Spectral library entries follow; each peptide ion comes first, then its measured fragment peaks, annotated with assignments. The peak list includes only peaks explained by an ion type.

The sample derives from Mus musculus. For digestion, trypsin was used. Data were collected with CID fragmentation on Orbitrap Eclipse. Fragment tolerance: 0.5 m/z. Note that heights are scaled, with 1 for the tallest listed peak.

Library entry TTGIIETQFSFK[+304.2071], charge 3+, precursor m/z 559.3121
373.22 | 0.09 (b4)
416.83 | 0.20 (y4++)
451.37 | 1.00 (y1)
452.34 | 0.09 (y1 M+1)
486.41 | 0.15 (b5)
496.28 | 0.15 (b9++)
531.18 | 0.57 (y6++ or b10-H2O++)
540.01 | 0.61 (b10++)
598.54 | 0.61 (y2)
604.41 | 0.53 (b11-H2O++)
613.36 | 0.12 (b11++)
615.43 | 0.15 (b6)
643.45 | 0.15 (y8-H2O++)
652.38 | 0.17 (y8++)
685.50 | 0.20 (y3)
728.46 | 0.12 (y10-H2O++)
737.53 | 0.11 (y10++)
844.53 | 0.27 (b8)
991.52 | 0.17 (b9)
1078.58 | 0.19 (b10)
Certainty: 0.99

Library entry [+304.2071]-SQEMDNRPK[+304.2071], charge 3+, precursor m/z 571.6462
409.85 | 1.00 (y4++)
532.89 | 0.14 (y6++)
548.46 | 0.15 (y2)
583.43 | 0.06 (b7++)
649.15 | 0.08 (b3)
895.43 | 0.57 (b5)
896.53 | 0.06 (b5 M+1)
Certainty: 0.99

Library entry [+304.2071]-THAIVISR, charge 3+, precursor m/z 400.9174
157.20 | 0.03 (y1-H2O)
262.19 | 0.03 (y2)
272.32 | 0.69 (b2++)
307.91 | 1.00 (b3++)
364.41 | 0.43 (b4++)
375.24 | 0.21 (y3)
376.26 | 0.05 (y3 M+1)
406.37 | 0.06 (b1)
413.97 | 0.11 (b5++)
474.39 | 0.54 (y4)
475.55 | 0.21 (y4 M+1)
543.47 | 0.14 (b2)
544.57 | 0.05 (b2 M+1)
587.50 | 0.29 (y5)
614.46 | 0.07 (b3)
615.40 | 0.03 (b3 M+1)
658.46 | 0.15 (y6)
Certainty: 0.98